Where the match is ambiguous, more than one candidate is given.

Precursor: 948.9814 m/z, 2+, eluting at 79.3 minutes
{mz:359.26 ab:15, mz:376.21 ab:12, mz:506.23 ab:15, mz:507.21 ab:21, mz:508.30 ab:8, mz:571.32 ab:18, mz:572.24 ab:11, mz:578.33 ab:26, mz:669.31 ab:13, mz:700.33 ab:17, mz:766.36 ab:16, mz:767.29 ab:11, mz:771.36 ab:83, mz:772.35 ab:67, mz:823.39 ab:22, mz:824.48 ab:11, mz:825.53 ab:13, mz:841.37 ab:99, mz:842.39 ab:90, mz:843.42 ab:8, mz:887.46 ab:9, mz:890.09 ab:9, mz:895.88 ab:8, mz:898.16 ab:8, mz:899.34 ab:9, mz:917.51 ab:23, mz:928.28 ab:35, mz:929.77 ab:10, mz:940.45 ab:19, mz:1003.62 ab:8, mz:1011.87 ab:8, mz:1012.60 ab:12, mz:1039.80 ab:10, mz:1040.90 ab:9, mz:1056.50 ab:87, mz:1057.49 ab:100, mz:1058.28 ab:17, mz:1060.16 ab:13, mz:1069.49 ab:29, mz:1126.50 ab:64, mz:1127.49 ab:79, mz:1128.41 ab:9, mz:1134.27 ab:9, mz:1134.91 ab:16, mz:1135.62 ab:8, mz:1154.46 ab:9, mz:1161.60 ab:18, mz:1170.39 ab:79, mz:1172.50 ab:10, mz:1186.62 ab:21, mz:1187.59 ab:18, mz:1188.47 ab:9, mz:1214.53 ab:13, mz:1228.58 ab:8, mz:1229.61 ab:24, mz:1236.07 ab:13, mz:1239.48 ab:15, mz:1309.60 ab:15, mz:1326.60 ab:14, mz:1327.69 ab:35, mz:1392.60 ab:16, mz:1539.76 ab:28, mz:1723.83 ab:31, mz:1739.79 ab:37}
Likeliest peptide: [TMT6plex]-EFYGDGLDSLPLADR
How sure: high, 99%
Modified residues: a TMT 6/10/11-plex tag on the N-terminus
Calculated monoisotopic mass: 1895.9468 Da
Mass error: +0.8 ppm
Protein: Aconitate hydratase A (acnA, P25516)
Position in protein: 286-300
Protein's organism: Escherichia coli
Measured neutral mass: 1895.948 Da
Specificity: one end was not made by the enzyme
Labelled peaks:
{mz:359.26 ab:15 [b1], mz:376.21 ab:12 [unknown], mz:506.23 ab:15 [b2], mz:507.21 ab:21 [unknown], mz:508.30 ab:8 [unknown], mz:571.32 ab:18 [y5], mz:572.24 ab:11 [unknown], mz:578.33 ab:26 [unknown], mz:669.31 ab:13 [b3], mz:700.33 ab:17 [unknown], mz:766.36 ab:16 [unknown], mz:767.29 ab:11 [unknown], mz:771.36 ab:83 [y7], mz:772.35 ab:67 [unknown], mz:823.39 ab:22 [b5-H2O], mz:824.48 ab:11 [b5-H2O+i], mz:825.53 ab:13 [unknown], mz:841.37 ab:99 [b5], mz:842.39 ab:90 [unknown], mz:843.42 ab:8 [unknown], mz:887.46 ab:9 [unknown], mz:890.09 ab:9 [unknown], mz:895.88 ab:8 [unknown], mz:898.16 ab:8 [unknown], mz:899.34 ab:9 [unknown], mz:917.51 ab:23 [unknown], mz:928.28 ab:35 [unknown], mz:929.77 ab:10 [unknown], mz:940.45 ab:19 [unknown], mz:1003.62 ab:8 [unknown], mz:1011.87 ab:8 [unknown], mz:1012.60 ab:12 [unknown], mz:1039.80 ab:10 [unknown], mz:1040.90 ab:9 [unknown], mz:1056.50 ab:87 [y10], mz:1057.49 ab:100 [unknown], mz:1058.28 ab:17 [unknown], mz:1060.16 ab:13 [unknown], mz:1069.49 ab:29 [unknown], mz:1126.50 ab:64 [b8], mz:1127.49 ab:79 [unknown], mz:1128.41 ab:9 [unknown], mz:1134.27 ab:9 [unknown], mz:1134.91 ab:16 [unknown], mz:1135.62 ab:8 [unknown], mz:1154.46 ab:9 [unknown], mz:1161.60 ab:18 [unknown], mz:1170.39 ab:79 [unknown], mz:1172.50 ab:10 [unknown], mz:1186.62 ab:21 [unknown], mz:1187.59 ab:18 [unknown], mz:1188.47 ab:9 [unknown], mz:1214.53 ab:13 [unknown], mz:1228.58 ab:8 [y12], mz:1229.61 ab:24 [unknown], mz:1236.07 ab:13 [unknown], mz:1239.48 ab:15 [unknown], mz:1309.60 ab:15 [unknown], mz:1326.60 ab:14 [b10], mz:1327.69 ab:35 [unknown], mz:1392.60 ab:16 [unknown], mz:1539.76 ab:28 [unknown], mz:1723.83 ab:31 [unknown], mz:1739.79 ab:37 [unknown]}

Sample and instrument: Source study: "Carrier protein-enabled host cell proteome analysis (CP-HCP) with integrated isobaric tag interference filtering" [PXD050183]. Source species: Escherichia coli. Experimental condition: strain: DH5-alpha; material: cell lysate digest; medium: LB broth. Protein cleavage by trypsin. MS/MS on Orbitrap Fusion, fragmentation by CID. Fragment tolerance: 0.5 m/z.